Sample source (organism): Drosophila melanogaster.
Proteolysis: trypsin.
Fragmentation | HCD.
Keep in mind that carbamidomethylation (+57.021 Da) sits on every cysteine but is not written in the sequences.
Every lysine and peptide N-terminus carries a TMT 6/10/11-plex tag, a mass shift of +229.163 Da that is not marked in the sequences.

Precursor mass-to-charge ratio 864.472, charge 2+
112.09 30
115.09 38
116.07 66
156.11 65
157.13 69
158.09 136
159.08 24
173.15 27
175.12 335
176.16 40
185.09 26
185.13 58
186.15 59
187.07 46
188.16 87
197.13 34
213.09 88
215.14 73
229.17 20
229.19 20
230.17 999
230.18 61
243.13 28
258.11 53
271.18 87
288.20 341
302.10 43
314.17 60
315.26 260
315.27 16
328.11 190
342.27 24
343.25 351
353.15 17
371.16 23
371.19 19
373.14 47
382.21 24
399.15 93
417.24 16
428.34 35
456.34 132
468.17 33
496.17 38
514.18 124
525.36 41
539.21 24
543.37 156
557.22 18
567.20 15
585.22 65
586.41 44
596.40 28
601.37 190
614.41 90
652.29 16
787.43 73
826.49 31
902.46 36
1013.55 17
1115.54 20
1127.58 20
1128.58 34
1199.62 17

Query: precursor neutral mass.
1726.929 Da, where the mass equals 2 times (m/z − 1.00728).

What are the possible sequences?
{"IISAPDDADAIEIR": "99%"}

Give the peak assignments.
y_1: 175.12
y_2: 288.20
y_3: 417.24
y_5: 601.37
y_7: 787.43
y_8: 902.46
b_1: 343.25
b_2: 456.34
b_3: 543.37
b_4: 614.41
b_6: 826.49
b_9: 1127.58
y_1-NH3: 158.09
y_2-NH3: 271.18
b_3-H2O: 525.36
b_4-H2O: 596.40
a_1: 315.26
a_2: 428.34
a_4: 586.41
int. AI-CO: 157.13
int. SA: 159.08
int. PD-CO: 185.09
int. AI: 185.13
int. DA: 187.07
int. PD: 213.09
int. IE-CO: 215.14
int. IE: 243.13
int. ADA: 258.11
int. DDA: 302.10
int. AIE: 314.17
int. PDD: 328.11
int. SAPD: 371.16
int. ADAI: 371.19
int. DADA: 373.14
int. APDD: 399.15
int. PDDAD: 514.18
int. PDDADA: 585.22
immonium R-NH3: 112.09
cleaved tag: 230.17

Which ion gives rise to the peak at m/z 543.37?
It is b_3 at m/z 543.37: the first 3 residues (IIS), charge 1+.

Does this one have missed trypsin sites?
The peptide contains none.